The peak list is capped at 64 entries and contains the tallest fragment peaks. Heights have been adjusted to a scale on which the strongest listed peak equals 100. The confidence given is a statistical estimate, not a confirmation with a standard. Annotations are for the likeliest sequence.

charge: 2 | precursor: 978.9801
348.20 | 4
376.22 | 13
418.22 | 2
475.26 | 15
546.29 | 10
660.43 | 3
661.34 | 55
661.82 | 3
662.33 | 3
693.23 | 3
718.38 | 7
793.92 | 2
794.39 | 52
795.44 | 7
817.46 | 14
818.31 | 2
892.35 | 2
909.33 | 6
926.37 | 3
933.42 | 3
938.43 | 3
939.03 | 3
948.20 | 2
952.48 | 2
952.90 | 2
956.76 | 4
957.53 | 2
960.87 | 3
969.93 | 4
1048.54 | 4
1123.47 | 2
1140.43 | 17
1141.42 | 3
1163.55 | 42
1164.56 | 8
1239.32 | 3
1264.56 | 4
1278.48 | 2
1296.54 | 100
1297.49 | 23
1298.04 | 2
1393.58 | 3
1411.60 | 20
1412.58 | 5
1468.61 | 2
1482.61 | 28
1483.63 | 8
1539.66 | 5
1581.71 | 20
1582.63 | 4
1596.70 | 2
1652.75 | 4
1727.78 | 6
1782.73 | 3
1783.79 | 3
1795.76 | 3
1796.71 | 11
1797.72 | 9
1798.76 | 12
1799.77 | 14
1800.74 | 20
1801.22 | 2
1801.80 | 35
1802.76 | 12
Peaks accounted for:
| m/z | ion |
|---|---|
| 348.20 | a1 |
| 376.22 | b1 |
| 418.22 | y3 |
| 475.26 | b2 |
| 546.29 | y5 or b3 |
| 661.34 | b4 |
| 693.23 | y6 |
| 718.38 | b5 |
| 794.39 | y7 |
| 795.44 | y7 13C |
| 817.46 | b6 |
| 818.31 | b6 13C |
| 892.35 | y8-NH3 |
| 909.33 | y8 |
| 969.93 | parent-H2O++ |
| 1048.54 | b8 |
| 1123.47 | y10-NH3 |
| 1140.43 | y10 |
| 1141.42 | y10 13C |
| 1163.55 | b9 |
| 1164.56 | b9 13C |
| 1264.56 | b10 |
| 1278.48 | y12-H2O |
| 1296.54 | y12 |
| 1297.49 | y12 13C |
| 1411.60 | y13 |
| 1412.58 | y13 13C |
| 1468.61 | b12 |
| 1482.61 | y14 |
| 1483.63 | y14 13C |
| 1539.66 | b13 |
| 1581.71 | y15 |
| 1582.63 | y15 13C |
| 1596.70 | b14 |
| 1782.73 | b15 |
| 1783.79 | b15 13C |
Assignment: [TMTpro]-AVADGVC[Carbamidomethyl]AN[Deamidated]TFGAGWR
Match confidence: almost certain, 99%
Next best: none
Modified residues: a TMTpro tag on the N-terminus, carbamidomethylation on C7 and deamidation on N9
Calculated mass: 1955.9484 Da
Mass error: -1.4 ppm
Matched intensity: 74%
Cleavages seen: 13 of 15
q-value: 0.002
Organism: Streptomyces formicae
Precursor neutral mass: 1955.946 Da

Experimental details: Species: Streptomyces formicae. Proteins were subjected to digestion with trypsin. Instrument used: Orbitrap Eclipse. Fragmentation used: CID. Fragments were measured at unit resolution, so match them within 0.5 m/z.